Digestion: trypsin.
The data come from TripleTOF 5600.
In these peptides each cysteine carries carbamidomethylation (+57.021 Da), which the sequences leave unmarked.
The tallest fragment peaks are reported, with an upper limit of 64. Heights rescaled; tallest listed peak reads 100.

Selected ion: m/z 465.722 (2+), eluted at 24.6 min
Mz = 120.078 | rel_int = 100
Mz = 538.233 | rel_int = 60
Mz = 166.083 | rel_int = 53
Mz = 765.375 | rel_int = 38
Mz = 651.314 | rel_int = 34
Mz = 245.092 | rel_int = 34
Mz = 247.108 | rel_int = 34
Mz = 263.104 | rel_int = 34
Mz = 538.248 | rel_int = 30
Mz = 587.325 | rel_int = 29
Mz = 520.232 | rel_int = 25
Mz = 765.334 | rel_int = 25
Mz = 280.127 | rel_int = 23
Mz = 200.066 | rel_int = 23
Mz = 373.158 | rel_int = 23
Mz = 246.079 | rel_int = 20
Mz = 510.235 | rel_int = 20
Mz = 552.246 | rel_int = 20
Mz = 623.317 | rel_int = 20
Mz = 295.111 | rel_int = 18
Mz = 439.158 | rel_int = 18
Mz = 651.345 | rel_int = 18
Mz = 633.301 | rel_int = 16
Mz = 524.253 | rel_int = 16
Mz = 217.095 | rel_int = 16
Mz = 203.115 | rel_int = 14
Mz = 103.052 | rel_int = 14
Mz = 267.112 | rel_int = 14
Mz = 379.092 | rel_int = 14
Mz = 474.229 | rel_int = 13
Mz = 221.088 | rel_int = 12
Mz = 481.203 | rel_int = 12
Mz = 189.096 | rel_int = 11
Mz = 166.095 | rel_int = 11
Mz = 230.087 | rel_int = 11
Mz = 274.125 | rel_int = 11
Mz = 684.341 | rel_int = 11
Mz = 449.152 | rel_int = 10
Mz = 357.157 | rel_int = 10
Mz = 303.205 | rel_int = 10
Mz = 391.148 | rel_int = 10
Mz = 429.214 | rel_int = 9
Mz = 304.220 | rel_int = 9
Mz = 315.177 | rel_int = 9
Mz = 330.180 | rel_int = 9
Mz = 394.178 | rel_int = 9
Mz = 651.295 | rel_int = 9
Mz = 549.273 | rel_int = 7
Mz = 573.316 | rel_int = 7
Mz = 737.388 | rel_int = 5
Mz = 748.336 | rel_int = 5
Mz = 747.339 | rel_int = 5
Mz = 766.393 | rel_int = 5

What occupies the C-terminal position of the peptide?
Phenylalanine, i.e. F.

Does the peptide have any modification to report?
Yes, namely oxidation on M2.

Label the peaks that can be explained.
120.078 -> imm F, 247.108 -> b2, 263.104 -> y2-NH3, 280.127 -> y2, 330.180 -> b3-CH4SO, 394.178 -> b3, 474.229 -> b5-CH4SO, 481.203 -> b4, 510.235 -> a5, 520.232 -> b5-H2O, 538.233 -> b5, 623.317 -> a6, 633.301 -> b6-H2O, 651.314 -> b6, 684.341 -> y6, 747.339 -> b7-H2O, 748.336 -> b7-NH3

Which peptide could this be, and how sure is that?
VM(+15.99)FSGLNF
Match confidence: 0.99

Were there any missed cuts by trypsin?
None.

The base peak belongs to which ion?
m/z 120.078: imm F, the immonium ion of phenylalanine.

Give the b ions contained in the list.
b2, b3, b4, b5 and b6.

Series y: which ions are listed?
y2 and y6.